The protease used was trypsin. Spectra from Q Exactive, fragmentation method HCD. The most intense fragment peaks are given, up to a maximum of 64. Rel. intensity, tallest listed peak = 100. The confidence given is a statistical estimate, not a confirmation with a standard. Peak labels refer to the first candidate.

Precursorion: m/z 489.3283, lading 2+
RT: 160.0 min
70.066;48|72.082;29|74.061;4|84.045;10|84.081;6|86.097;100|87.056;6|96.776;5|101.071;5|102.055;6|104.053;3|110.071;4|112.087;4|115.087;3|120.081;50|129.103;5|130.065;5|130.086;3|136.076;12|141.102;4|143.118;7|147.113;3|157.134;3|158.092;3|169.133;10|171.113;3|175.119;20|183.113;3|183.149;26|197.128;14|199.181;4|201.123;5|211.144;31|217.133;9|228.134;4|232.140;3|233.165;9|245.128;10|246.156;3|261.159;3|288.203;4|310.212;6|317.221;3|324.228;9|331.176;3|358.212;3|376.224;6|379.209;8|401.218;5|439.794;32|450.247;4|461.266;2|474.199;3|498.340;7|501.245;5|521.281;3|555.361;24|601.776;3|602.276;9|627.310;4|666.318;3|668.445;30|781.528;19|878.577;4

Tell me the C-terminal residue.
The residue is arginine (R).

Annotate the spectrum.
70.066 is Imm-P; 72.082 is Imm-V; 86.097 is Imm-L/I; 112.087 is Imm-R-NH3; 143.118 is internal-LG-CO; 158.092 is y1-NH3; 169.133 is a2; 171.113 is internal-LG; 175.119 is y1; 183.149 is internal-PL-CO; 197.128 is b2; 211.144 is internal-PL; 288.203 is y2; 310.212 is b3; 324.228 is internal-PLL; 439.794 is y8²⁺; 498.340 is y4; 555.361 is y5; 668.445 is y6; 781.528 is y7; 878.577 is y8

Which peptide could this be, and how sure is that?
VPLLGPIIR (confidence 99%)

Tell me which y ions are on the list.
y1, y2, y4, y5, y6, y7 and y8.

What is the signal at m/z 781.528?
m/z 781.528, ion y7, the last 7 residues (LLGPIIR), charge 1+.